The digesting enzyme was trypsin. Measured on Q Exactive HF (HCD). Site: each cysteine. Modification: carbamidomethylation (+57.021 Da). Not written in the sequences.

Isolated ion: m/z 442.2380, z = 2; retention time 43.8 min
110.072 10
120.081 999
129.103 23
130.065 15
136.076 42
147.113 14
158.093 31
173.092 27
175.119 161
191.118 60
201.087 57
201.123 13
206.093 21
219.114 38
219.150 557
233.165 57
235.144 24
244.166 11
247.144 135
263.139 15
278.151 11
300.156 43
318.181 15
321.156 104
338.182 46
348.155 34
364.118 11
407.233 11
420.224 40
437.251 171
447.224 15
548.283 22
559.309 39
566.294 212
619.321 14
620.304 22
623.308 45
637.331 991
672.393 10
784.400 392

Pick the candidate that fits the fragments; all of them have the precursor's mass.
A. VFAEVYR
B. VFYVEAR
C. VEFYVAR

Answer: A, VFAEVYR. Matched ions (b and y): 9 for A, 4 for B and 2 for C.

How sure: 0.99
Peaks accounted for:
m/z 175.12: y1
m/z 338.18: y2
m/z 437.25: y3
m/z 566.29: y4
m/z 637.33: y5
m/z 784.40: y6
m/z 247.14: b2
m/z 318.18: b3
m/z 447.22: b4
m/z 158.09: y1-NH3
m/z 321.16: y2-NH3
m/z 420.22: y3-NH3
m/z 548.28: y4-H2O
m/z 619.32: y5-H2O
m/z 620.30: y5-NH3
m/z 219.15: a2
m/z 173.09: int. AE-CO
m/z 191.12: int. FA-CO
m/z 201.09: int. AE
m/z 219.11: int. FA
m/z 235.14: int. VY-CO
m/z 263.14: int. VY
m/z 300.16: int. AEV
m/z 348.16: int. FAE
m/z 120.08: imm. F
m/z 136.08: imm. Y